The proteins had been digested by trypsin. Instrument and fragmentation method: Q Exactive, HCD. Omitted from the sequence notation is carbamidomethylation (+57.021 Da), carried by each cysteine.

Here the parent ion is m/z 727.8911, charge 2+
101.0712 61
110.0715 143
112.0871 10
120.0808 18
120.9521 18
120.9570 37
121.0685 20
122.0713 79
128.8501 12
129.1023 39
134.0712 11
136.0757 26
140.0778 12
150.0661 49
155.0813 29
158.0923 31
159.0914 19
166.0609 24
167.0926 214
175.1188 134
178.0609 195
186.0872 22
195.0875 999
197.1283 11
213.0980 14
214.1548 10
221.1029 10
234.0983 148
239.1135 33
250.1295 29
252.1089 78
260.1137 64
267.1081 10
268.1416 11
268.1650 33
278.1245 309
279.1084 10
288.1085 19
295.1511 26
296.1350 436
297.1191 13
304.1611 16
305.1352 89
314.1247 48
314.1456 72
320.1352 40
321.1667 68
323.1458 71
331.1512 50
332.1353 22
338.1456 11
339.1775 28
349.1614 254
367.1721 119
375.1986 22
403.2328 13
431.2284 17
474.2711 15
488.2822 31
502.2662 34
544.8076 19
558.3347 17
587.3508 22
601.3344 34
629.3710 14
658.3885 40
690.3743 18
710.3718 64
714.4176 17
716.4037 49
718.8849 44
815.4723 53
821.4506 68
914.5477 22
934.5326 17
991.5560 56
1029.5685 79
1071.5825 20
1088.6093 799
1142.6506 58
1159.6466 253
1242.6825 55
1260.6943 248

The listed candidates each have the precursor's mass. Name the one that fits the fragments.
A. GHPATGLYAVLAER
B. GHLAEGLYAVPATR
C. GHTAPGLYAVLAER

C.

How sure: 99%
Peaks accounted for: imm H at 110.0715, imm R-NH3 at 112.0871, imm Y at 136.0757, internal PG at 155.0813, y1-NH3 at 158.0923, a2 at 167.0926, y1 at 175.1188, b2 at 195.0875, internal HT-H2O at 221.1029, internal HT at 239.1135, a3 at 268.1416, internal PGL at 268.1650, b3-H2O at 278.1245, b3 at 296.1350, y2 at 304.1611, a4 at 339.1775, b4-H2O at 349.1614, b4 at 367.1721, y3 at 375.1986, internal PGLY at 431.2284, y4 at 488.2822, internal PGLYA at 502.2662, y10++ at 544.8076, y5 at 587.3508, internal PGLYAV at 601.3344, y6 at 658.3885, y13-H2O++ at 690.3743, parent-H2O++ at 718.8849, y7 at 821.4506, y8 at 934.5326, y9 at 991.5560, y10-NH3 at 1071.5825, y10 at 1088.6093, y11 at 1159.6466, y12-H2O at 1242.6825, y12 at 1260.6943
Probably mixed in: NAQIDVVSAGQVVR, charge 2, m/z 728.40; its peaks: b2 at 186.0872, b3 at 314.1456, y5 at 558.3347, y6 at 629.3710, y7 at 716.4037, y8 at 815.4723, y10 at 1029.5685, y11 at 1142.6506